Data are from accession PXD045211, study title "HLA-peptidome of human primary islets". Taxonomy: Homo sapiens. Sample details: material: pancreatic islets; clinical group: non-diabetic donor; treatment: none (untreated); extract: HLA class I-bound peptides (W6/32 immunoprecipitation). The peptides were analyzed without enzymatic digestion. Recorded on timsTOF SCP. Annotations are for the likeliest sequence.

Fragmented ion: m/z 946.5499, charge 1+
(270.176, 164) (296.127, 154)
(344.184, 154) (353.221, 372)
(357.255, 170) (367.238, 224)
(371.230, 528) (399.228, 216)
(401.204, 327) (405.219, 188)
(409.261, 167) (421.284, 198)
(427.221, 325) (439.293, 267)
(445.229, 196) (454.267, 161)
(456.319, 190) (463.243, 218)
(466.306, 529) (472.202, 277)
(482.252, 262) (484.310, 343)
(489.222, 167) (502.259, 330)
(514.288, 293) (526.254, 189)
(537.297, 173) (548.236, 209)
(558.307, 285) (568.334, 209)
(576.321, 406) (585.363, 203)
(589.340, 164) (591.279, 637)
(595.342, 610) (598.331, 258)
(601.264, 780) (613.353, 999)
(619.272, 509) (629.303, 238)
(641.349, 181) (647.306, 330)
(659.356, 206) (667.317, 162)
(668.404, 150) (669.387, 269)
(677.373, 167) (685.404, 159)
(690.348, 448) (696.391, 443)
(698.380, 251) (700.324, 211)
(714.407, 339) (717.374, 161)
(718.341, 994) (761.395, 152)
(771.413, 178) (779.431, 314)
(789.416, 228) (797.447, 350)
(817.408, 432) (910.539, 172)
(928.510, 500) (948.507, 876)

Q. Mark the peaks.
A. y4 (463.243) | y5 +L (576.321) | y6 +T (677.373) | b3 +GLV (270.176) | b4 +T (371.230) | b5 +L (484.310) | b6 +E (613.353) | b7 +T (714.407) | y4-H2O (445.229) | y5-H2O (558.307) | y6-H2O (659.356) | b4-H2O (353.221) | b5-H2O (466.306) | b6-H2O (595.342) | b7-H2O (696.391) | b8-H2O (797.447) | a5 (456.319) | a6 (585.363) | prec-H2O (928.510) | int TLE (344.184)

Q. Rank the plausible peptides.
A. GLVTLETTI [highly likely, 90%] or EIKLETTL [less likely, 10%]

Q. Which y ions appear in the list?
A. y4, y5 and y6.

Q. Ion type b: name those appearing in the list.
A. b3, b4, b5, b6 and b7.